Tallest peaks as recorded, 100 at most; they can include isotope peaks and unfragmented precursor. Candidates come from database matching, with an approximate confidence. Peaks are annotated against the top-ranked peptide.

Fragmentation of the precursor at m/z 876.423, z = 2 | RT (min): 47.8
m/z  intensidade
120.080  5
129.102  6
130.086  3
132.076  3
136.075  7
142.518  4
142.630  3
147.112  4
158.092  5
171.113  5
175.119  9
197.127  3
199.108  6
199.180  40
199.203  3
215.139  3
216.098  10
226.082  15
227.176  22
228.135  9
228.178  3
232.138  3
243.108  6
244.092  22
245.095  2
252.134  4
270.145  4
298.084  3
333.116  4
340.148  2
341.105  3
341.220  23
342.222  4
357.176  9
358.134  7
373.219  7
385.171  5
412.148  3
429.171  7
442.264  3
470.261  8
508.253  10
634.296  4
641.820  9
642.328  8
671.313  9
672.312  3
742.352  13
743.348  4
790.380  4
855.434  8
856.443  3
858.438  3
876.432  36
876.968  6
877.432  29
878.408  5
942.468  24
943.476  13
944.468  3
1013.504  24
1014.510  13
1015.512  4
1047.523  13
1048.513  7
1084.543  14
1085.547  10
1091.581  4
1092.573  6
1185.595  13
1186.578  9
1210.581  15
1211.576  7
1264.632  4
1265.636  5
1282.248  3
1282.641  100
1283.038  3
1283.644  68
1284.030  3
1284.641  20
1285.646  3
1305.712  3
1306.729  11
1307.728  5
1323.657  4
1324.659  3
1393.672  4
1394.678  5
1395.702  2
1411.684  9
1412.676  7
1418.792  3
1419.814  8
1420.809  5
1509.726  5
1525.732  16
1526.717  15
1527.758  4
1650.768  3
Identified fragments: {"136.08": "imm. Y", "158.09": "y(1)-NH3", "175.12": "y(1)", "226.08": "b(2)-NH3", "232.14": "y(2)", "243.11": "b(2)", "341.11": "b(3)-NH3", "358.13": "b(3)", "412.15": "b(4)-NH3", "429.17": "b(4)", "634.30": "y(5)", "790.38": "y(7)", "1047.52": "y(10)", "1210.58": "y(11)", "1211.58": "y(11) M+1", "1323.66": "y(12)", "1324.66": "y(12) M+1", "1509.73": "y(14)"}
Peptide call: NQDALYGLSGVSWEGR
Probability: 99%
Share of listed intensity explained: 13%; Backbone bonds with an ion: 9 of 15; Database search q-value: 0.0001; Neutral mass: 1750.831 Da

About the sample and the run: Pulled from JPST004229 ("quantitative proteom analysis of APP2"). Sample from Arabidopsis thaliana. Protein digestion was performed with trypsin. Mass spectrometer Orbitrap Exploris 480, fragmentation HCD.